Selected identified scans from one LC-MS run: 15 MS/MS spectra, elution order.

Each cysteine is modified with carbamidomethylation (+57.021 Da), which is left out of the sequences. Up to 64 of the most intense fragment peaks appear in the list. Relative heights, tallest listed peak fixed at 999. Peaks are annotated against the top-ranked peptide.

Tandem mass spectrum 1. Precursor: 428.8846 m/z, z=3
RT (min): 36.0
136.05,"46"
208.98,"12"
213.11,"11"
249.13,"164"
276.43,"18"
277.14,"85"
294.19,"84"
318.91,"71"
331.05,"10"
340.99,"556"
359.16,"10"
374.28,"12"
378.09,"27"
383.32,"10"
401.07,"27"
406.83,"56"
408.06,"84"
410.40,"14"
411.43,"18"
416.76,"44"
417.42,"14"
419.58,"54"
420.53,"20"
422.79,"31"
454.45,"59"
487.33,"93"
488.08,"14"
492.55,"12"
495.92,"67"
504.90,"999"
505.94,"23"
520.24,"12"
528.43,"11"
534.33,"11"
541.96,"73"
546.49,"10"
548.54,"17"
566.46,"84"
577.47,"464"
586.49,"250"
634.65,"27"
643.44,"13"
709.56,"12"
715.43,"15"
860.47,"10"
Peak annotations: y2 = 294.19, y5²⁺ = 340.99, y7²⁺ = 454.45, y8²⁺ = 504.90, y9²⁺ = 586.49, b2 = 277.14, b3 = 378.09, y9-H2O²⁺ = 577.47, b8-H2O²⁺ = 487.33, a2 = 249.13, immonium Y = 136.05
Candidates, best first: {"LYTARCPEFK": "firm, 99%"}
Formula: C58H89N15O16S; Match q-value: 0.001; Observed mass: 1283.632 Da

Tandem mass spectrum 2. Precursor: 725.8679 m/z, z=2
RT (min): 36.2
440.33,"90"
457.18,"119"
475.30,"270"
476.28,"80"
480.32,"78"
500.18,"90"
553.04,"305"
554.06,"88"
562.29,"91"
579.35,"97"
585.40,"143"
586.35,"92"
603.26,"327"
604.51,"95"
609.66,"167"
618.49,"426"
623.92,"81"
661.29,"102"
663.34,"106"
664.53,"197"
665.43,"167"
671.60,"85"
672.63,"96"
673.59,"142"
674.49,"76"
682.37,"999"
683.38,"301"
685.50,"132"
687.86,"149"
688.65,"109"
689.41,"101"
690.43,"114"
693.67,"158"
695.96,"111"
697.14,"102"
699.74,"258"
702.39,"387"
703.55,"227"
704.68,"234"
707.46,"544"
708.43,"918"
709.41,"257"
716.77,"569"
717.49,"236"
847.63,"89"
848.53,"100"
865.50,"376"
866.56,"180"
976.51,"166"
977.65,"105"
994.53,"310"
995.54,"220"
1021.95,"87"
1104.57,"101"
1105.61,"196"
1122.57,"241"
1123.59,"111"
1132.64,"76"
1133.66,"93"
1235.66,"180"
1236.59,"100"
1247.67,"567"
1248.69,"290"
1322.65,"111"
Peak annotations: y4 = 475.30, y5 = 603.26, y6 = 702.39, y7 = 865.50, y8 = 994.53, y9 = 1122.57, y10 = 1235.66, y10²⁺ = 618.49, y11²⁺ = 682.37, b4 = 457.18, b7 = 848.53, b8 = 976.51, b9 = 1132.64, b10 = 1247.67, b4-NH3 = 440.33, y9-H2O or a9 = 1104.57, parent-H2O²⁺ = 716.77, y4+i = 476.28, y6+i = 703.55, y7+i = 866.56, b8+i = 977.65, y8+i = 995.54, y9+i = 1123.59, y10+i = 1236.59, b10+i = 1248.69
Candidates, best first: {"SQLQEYVQRDGK": "firm, 99%"}
Formula: C61H99N19O22; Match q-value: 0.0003; Observed mass: 1449.721 Da

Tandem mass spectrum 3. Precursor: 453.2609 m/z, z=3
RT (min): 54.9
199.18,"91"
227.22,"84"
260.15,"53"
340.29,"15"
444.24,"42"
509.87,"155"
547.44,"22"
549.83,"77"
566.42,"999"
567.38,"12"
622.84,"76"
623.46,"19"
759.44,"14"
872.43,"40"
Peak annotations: y2 = 260.15, y9²⁺ = 509.87, y10²⁺ = 566.42, y11²⁺ = 622.84, b2 = 227.22, b3 = 340.29, b10²⁺ = 549.83, a2 = 199.18
Candidates, best first: {"LLIGERTAEDIK": "good, 90%"}
Formula: C59H104N16O20; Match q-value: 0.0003; Observed mass: 1356.761 Da

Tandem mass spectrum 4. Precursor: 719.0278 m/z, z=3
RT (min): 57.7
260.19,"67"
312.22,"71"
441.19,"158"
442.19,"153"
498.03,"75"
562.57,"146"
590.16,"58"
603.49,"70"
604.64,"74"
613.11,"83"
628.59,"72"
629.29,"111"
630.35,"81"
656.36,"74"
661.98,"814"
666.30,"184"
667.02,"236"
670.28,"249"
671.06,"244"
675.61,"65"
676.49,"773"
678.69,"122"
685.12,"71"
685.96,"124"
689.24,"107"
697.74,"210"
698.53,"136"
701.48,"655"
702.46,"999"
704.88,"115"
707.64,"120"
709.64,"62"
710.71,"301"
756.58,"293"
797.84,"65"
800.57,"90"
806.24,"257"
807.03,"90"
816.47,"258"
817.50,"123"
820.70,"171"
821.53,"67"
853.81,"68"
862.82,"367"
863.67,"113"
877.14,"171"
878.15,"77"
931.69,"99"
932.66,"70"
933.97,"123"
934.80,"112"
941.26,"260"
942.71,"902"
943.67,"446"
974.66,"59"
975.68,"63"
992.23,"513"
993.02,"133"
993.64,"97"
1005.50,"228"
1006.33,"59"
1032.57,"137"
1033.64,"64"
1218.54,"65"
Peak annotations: y6 = 816.47, y8 = 1032.57, y10 = 1218.54, y11²⁺ = 678.69, y12²⁺ = 756.58, y13²⁺ = 806.24, y14²⁺ = 862.82, y15²⁺ = 942.71, y16²⁺ = 992.23, b7 = 800.57, b9²⁺ = 498.03, b10²⁺ = 562.57, b11²⁺ = 613.11, b14²⁺ = 820.70, b15²⁺ = 877.14, b16²⁺ = 941.26, y6+i = 817.50, y8+i = 1033.64
Candidates, best first: {"TAVCLVRHGETDWNLQQK": "firm, 99%"}
Formula: C92H147N29O29S; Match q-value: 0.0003; Observed mass: 2154.062 Da

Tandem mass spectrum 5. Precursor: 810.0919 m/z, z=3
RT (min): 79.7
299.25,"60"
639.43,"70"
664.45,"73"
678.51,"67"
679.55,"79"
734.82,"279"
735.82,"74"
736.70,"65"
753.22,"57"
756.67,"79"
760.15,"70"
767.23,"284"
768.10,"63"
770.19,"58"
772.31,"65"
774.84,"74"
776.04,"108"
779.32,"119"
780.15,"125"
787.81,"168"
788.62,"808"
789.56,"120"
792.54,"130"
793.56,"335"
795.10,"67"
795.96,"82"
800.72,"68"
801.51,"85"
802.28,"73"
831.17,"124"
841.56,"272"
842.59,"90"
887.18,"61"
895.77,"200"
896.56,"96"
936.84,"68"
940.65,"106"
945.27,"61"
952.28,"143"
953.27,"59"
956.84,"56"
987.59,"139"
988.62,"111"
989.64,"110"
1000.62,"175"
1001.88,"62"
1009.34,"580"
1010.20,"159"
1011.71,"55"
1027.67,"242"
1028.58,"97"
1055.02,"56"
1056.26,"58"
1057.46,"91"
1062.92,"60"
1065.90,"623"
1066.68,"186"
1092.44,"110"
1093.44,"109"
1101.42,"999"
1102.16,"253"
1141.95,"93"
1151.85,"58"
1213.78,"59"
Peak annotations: y6 = 678.51, y7 = 841.56, y8 = 940.65, y9 = 1027.67, y11 = 1213.78, y14²⁺ = 787.81, y15²⁺ = 831.17, y16²⁺ = 895.77, y17²⁺ = 952.28, y18²⁺ = 1009.34, y19²⁺ = 1065.90, y20²⁺ = 1101.42, b3 = 299.25, b6 = 639.43, b9 = 1011.71, b21²⁺ = 1141.95, y7+i = 842.59, y9+i = 1028.58
Candidates, best first: {"NLALNIESRGFSVSVYNRSSSK": "firm, 99%"}
Formula: C104H170N32O35; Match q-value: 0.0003; Observed mass: 2427.254 Da

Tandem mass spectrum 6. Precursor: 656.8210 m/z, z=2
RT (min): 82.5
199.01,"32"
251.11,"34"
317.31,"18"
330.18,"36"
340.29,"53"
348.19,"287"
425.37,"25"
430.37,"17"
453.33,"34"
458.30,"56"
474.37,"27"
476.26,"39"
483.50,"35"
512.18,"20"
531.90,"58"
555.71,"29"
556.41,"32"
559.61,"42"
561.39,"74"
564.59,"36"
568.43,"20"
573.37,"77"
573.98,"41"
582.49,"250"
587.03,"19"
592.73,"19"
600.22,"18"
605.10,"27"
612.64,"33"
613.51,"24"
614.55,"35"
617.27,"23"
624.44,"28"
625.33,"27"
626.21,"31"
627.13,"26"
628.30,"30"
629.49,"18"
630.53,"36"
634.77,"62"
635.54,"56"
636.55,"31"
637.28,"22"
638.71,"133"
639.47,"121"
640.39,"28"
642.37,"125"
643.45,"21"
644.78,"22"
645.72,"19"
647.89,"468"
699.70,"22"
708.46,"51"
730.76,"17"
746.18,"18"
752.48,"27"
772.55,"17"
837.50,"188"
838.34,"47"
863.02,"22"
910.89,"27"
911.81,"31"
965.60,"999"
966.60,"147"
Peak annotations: y2 = 251.11, y3 = 348.19, y4 = 476.26, y6 = 752.48, b4 = 474.37, b5 = 561.39, b6 = 708.46, b7 = 837.50, b8 = 965.60, b10²⁺ = 582.49, y3-H2O = 330.18, y4-H2O = 458.30, parent-H2O²⁺ = 647.89, b7+i = 838.34, b8+i = 966.60
Candidates, best first: {"FGRLSFEQPTM": "firm, 99%"}
Formula: C59H89N15O17S; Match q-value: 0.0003; Observed mass: 1311.627 Da

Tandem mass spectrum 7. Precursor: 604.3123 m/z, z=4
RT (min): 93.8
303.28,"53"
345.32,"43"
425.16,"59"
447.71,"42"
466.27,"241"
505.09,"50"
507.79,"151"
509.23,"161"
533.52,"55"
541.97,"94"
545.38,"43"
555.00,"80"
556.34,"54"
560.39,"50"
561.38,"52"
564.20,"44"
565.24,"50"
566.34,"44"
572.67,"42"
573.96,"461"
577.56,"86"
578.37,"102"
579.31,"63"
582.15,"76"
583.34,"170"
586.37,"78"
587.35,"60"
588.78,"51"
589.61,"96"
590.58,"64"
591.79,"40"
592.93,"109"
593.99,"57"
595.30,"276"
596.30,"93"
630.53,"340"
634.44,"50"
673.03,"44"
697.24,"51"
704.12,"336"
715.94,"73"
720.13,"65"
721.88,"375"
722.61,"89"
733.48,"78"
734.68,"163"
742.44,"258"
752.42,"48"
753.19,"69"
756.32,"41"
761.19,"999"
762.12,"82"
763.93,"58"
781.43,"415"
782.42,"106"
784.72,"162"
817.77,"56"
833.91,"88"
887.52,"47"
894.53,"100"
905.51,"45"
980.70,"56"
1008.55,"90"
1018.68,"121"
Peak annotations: y2 = 303.28, y8²⁺ = 509.23, y9²⁺ = 573.96, y10²⁺ = 630.53, y11²⁺ = 704.12, y12²⁺ = 761.19, y12³⁺ = 507.79, b6 = 634.44, b7 = 781.43, b8 = 894.53, b9 = 1008.55, b10²⁺ = 578.37, b7+i = 782.42
Candidates, best first: {"(-17.03)-QITHGNFINFLESENREVRK": "firm, 99%"}
Formula: C106H164N32O33; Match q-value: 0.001; Observed mass: 2413.220 Da

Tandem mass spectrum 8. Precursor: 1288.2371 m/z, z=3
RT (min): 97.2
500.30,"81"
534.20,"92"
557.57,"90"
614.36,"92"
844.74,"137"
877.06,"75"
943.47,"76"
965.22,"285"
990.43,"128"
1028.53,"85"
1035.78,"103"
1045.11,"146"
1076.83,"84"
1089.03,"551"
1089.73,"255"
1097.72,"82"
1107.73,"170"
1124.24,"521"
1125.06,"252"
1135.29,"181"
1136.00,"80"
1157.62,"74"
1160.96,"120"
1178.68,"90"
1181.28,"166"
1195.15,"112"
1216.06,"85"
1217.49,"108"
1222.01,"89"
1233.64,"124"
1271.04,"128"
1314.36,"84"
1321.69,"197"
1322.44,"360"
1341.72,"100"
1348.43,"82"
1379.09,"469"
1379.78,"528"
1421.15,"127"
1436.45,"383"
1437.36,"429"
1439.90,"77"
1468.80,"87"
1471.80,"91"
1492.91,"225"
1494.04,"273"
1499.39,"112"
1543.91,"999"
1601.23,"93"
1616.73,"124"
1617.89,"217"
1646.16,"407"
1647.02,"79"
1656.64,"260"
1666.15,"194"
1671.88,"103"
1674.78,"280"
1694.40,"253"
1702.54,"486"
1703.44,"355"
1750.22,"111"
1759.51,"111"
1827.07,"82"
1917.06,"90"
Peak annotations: y4 = 534.20, y18²⁺ = 965.22, y19²⁺ = 1045.11, y21²⁺ = 1124.24, y23²⁺ = 1216.06, y25²⁺ = 1321.69, y26²⁺ = 1379.09, y27²⁺ = 1436.45, y28²⁺ = 1492.91, y33²⁺ = 1702.54, y33³⁺ = 1135.29, b21²⁺ = 1076.83, b32²⁺ = 1601.23, b5-NH3 = 500.30, b7-NH3 = 614.36, b16 or y30²⁺ = 1616.73
Candidates, best first: {"QSMLGGGFTIDNPNAIASCGCGSSFRTATNAGKPEEC": "good, 90%"}
Formula: C157H248N48O58S4; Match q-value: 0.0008; Observed mass: 3861.689 Da

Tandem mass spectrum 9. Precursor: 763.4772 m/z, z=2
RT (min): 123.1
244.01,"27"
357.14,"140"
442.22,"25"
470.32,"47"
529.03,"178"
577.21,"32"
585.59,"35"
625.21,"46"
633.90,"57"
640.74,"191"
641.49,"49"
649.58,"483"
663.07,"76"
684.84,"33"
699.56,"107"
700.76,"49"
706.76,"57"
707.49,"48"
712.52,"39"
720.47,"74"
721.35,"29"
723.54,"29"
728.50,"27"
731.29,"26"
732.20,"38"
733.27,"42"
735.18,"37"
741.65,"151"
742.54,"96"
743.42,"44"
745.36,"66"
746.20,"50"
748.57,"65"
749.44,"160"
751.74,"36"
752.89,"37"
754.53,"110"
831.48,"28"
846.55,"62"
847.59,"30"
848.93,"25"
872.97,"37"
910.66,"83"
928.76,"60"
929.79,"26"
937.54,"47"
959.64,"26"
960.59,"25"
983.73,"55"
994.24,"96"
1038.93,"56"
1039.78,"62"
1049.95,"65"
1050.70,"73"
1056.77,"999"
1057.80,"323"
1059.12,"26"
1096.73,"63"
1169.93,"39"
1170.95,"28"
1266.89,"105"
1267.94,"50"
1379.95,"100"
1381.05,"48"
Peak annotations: y6 = 699.56, y7 = 846.55, y8 = 959.64, y9 = 1056.77, y9²⁺ = 529.03, y10 = 1169.93, y10²⁺ = 585.59, y11²⁺ = 649.58, b3 = 357.14, b4 = 470.32, b8 = 983.73, b9 = 1096.73, b11 = 1266.89, b12 = 1379.95, y9-NH3 = 1039.78, parent-H2O²⁺ = 754.53, y7+i = 847.59, y9+i = 1057.80, y10+i = 1170.95, b11+i = 1267.94, b12+i = 1381.05
Candidates, best first: {"IDQLPLFRIGLIK": "firm, 99%"}
Formula: C73H124N18O17; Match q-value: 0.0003; Observed mass: 1524.940 Da

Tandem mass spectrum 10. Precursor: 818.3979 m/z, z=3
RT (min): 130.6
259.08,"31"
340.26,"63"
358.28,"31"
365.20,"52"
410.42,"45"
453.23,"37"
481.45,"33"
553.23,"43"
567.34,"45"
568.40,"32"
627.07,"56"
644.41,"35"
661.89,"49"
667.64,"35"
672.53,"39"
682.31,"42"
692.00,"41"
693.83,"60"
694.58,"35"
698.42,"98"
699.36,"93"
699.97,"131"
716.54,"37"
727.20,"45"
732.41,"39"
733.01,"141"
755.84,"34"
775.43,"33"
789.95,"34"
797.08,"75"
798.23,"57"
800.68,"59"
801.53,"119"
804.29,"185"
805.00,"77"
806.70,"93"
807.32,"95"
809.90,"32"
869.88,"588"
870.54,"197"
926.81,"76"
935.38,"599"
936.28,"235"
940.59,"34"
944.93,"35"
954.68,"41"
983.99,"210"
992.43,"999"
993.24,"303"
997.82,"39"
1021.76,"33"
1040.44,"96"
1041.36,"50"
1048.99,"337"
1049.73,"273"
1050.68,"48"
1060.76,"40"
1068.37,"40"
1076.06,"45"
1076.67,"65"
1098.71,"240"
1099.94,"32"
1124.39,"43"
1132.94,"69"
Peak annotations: y3 = 365.20, y8 = 992.43, y10²⁺ = 627.07, y14²⁺ = 869.88, y15²⁺ = 935.38, y17²⁺ = 1048.99, b2 = 259.08, b3 = 358.28, b4-H2O = 453.23, b5-H2O = 567.34, b6-H2O = 698.42, y8+i = 993.24
Candidates, best first: {"EEVLNMNNQEFLQRIDDAFK": "good, 90%"}
Formula: C106H165N29O36S; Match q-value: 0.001; Observed mass: 2452.172 Da

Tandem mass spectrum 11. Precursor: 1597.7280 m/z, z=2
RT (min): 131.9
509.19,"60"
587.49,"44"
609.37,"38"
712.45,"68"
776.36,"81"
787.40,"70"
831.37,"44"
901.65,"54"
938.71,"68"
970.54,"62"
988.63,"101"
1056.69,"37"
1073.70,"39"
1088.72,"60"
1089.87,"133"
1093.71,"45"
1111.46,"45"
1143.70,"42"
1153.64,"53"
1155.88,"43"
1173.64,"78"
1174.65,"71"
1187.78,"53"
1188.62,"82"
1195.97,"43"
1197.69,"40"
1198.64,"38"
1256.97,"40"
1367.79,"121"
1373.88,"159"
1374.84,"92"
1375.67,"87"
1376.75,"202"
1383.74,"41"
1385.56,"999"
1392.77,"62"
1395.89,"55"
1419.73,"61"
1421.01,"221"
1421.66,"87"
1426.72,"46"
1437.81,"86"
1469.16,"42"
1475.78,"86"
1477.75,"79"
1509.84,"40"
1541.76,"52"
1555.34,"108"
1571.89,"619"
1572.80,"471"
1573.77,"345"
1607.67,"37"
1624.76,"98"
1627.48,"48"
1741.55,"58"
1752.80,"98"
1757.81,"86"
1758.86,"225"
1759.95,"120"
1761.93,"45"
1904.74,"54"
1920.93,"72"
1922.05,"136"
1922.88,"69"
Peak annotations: y4 = 509.19, y6 = 787.40, y9 = 1088.72, y10 = 1187.78, y12 = 1373.88, y14 = 1571.89, y15 = 1757.81, y16 = 1920.93, b12 = 1173.64, b14 = 1437.81, y8-NH3 = 970.54, b14-H2O = 1419.73, b12+i = 1174.65, y12+i = 1374.84, y14+i = 1572.80
Candidates, best first: {"NQIAPGTEGGFTTYWPTGEVTSIYDACMK": "good, 90%"}
Formula: C141H208N34O47S2; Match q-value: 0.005; Observed mass: 3193.441 Da

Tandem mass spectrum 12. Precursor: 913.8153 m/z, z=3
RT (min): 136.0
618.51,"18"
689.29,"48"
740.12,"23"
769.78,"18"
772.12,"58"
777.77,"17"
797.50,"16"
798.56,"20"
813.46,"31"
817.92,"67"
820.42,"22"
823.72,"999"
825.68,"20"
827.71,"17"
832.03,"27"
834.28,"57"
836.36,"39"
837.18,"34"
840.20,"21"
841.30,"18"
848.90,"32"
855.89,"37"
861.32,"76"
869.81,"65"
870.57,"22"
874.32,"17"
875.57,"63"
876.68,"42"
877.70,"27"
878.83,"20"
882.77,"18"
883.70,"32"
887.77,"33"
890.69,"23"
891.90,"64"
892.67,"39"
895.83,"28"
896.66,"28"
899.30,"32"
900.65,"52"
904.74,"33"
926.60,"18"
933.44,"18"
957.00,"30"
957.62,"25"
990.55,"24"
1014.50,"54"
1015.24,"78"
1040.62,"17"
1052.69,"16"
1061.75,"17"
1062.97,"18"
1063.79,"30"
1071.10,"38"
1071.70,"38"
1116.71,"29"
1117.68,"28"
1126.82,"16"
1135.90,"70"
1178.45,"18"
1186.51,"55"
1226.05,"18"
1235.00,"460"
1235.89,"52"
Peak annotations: y6 = 689.29, y9 = 990.55, y14²⁺ = 772.12, y16²⁺ = 900.65, y19²⁺ = 1071.10, y22²⁺ = 1235.00, y22³⁺ = 823.72
Candidates, best first: {"TGLPTELDLQEPERVADSVALMNLK": "firm, 99%"}
Formula: C118H199N31O41S; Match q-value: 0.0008; Observed mass: 2738.424 Da

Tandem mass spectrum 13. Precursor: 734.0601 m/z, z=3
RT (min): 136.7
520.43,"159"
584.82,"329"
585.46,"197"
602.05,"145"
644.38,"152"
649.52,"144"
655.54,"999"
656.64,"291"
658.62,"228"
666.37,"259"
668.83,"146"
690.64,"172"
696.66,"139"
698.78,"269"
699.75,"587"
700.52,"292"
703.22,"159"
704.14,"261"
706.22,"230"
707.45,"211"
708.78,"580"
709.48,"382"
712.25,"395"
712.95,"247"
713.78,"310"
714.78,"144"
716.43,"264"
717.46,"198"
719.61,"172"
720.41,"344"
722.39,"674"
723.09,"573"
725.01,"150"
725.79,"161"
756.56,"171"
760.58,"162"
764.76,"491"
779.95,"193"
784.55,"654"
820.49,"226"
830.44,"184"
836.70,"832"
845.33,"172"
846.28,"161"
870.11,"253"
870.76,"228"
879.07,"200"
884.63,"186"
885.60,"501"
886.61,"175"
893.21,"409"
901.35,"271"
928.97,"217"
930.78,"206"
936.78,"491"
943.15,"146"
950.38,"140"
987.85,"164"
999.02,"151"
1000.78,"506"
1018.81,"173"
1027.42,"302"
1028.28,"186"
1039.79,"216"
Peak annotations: y7 = 655.54, y9 = 885.60, y16²⁺ = 879.07, y18²⁺ = 950.38, b10 = 1039.79, b10²⁺ = 520.43, b11²⁺ = 584.82, b12²⁺ = 658.62, b17²⁺ = 893.21, b20²⁺ = 1027.42, b13²⁺ or y13²⁺ = 708.78, y8 or b8 = 784.55, y7+i = 656.64, y9+i = 886.61
Candidates, best first: {"DADAAVQIVREFTEPAAVAVK": "firm, 98%"}
Formula: C97H158N26O32; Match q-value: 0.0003; Observed mass: 2199.158 Da

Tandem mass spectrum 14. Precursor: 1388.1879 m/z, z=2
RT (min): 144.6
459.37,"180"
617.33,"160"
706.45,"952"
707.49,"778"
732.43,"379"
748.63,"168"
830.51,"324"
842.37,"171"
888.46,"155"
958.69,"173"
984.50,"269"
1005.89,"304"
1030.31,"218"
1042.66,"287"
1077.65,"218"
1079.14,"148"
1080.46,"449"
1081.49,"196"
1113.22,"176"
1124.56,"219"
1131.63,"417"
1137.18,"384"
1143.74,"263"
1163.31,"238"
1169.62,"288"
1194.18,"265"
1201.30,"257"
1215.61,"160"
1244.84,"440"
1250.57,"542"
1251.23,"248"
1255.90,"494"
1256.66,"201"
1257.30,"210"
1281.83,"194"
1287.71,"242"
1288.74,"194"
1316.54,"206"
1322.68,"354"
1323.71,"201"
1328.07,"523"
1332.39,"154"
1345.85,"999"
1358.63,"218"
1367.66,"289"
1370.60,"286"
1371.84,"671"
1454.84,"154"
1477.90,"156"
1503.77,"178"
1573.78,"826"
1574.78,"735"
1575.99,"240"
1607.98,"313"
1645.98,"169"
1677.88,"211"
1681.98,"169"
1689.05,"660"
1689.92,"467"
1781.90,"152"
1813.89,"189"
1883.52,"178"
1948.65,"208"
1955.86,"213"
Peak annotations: y6 = 706.45, y9 = 1124.56, y10 = 1287.71, y13 = 1573.78, y14 = 1689.05, y18²⁺ = 1080.46, y21²⁺ = 1250.57, b5 = 617.33, b6 = 748.63, b8 = 958.69, b12-NH3 or y11-H2O = 1370.60, y10+i = 1288.74, y13+i = 1574.78, y14+i = 1689.92
Candidates, best first: {"LYVQIMPLEDANTYRFDPFDVTK": "good, 90%"}
Formula: C128H191N29O38S; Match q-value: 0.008; Observed mass: 2774.361 Da

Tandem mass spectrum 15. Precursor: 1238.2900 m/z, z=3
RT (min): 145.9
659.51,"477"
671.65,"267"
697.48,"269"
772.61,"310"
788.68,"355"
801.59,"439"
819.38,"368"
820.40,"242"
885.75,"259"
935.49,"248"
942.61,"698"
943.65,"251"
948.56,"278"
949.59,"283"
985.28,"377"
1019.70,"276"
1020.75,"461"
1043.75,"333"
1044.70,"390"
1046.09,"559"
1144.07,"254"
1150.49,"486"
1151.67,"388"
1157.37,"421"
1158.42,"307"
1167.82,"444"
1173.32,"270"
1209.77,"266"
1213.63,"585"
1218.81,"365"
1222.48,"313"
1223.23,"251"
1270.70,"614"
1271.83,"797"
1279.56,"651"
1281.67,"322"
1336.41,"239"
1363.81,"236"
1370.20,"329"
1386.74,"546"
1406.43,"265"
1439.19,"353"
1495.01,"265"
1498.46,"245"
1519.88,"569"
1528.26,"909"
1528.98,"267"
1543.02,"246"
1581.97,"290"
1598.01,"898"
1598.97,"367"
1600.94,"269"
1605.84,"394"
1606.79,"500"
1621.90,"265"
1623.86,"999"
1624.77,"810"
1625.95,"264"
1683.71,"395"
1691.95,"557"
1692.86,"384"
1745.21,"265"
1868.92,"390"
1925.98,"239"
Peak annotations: y6 = 659.51, y7 = 772.61, y8 = 885.75, y9 = 942.61, y10 = 1043.75, y12 = 1270.70, y16 = 1598.01, y17 = 1745.21, b7 = 819.38, b8 = 948.56, b9 = 1019.70, b10 = 1150.49, b11 = 1279.56, b14 = 1623.86, b17²⁺ = 985.28, b22²⁺ = 1222.48, b31²⁺ = 1691.95, b7+i = 820.40, y9+i = 943.65, b10+i = 1151.67, y16+i = 1598.97, b14+i = 1624.77
Candidates, best first: {"EYGSRIIEAMETNEPFTFGGNVLNTGLITNLPSK": "firm, 99%"}
Formula: C164H258N42O54S; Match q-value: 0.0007; Observed mass: 3711.848 Da

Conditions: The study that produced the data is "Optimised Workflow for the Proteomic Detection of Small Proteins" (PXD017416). Taxonomy: Bacillus subtilis subsp. subtilis str. 168. Experimental condition: strain: 168 trp+; material: cells; extract: Lys-C digest; method: LTQ Orbitrap Elite, CID. The fragments were produced by CID. Fragment m/z values are accurate only to about 0.5.